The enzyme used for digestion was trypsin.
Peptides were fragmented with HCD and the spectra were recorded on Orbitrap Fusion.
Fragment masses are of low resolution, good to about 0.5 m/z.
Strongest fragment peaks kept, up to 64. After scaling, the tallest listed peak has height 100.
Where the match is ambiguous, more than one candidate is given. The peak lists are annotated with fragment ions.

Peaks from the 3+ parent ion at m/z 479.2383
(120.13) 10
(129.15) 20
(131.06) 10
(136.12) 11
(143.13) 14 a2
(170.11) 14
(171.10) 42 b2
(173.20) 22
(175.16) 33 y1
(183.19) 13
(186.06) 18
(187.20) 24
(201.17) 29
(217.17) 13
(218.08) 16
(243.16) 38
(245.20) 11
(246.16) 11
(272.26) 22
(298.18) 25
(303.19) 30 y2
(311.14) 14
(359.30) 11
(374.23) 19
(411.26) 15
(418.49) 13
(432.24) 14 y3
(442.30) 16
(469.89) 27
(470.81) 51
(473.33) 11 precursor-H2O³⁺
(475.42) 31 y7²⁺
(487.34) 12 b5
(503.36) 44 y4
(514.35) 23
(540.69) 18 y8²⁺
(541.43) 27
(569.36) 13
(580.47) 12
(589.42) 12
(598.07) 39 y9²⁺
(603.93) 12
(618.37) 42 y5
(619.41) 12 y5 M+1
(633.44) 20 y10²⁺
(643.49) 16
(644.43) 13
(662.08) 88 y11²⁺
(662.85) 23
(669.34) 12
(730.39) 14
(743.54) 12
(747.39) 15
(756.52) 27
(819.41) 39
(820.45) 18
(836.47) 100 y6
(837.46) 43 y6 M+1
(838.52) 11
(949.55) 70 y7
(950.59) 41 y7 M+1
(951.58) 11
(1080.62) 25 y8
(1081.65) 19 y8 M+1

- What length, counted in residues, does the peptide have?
  It has 12 residues.

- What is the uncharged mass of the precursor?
  1434.693 Da. Working: subtract the proton mass 1.00728 from the m/z, then multiply by 3.

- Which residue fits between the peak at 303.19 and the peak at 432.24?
  The match is glutamate (E): gap 129.05, residue mass 129.04.

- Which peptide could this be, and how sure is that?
  IGANMIW(+31.99)DAEKR, good

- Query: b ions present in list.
  b2 and b5.

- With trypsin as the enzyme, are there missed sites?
  The missed-cleavage count is 1, with no cut after K11.